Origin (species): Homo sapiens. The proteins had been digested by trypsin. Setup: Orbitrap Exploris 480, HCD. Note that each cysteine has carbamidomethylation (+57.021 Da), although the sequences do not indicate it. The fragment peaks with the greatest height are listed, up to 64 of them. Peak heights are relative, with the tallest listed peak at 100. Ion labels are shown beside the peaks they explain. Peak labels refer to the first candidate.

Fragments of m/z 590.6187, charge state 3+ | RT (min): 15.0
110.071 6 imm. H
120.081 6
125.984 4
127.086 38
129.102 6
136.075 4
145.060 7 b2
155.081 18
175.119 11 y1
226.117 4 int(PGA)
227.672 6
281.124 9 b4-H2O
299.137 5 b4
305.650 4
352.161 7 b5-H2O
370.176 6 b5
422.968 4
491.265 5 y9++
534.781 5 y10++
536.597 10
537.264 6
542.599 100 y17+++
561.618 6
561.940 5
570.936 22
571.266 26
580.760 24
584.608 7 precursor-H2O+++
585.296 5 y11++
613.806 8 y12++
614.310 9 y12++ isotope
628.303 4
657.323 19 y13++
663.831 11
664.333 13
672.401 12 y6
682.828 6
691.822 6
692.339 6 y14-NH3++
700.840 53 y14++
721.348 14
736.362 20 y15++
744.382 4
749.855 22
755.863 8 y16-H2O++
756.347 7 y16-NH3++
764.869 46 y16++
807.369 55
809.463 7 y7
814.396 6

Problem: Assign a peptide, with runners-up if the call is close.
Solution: {"SGPGASSGTSGDHGELVVR": "99%"}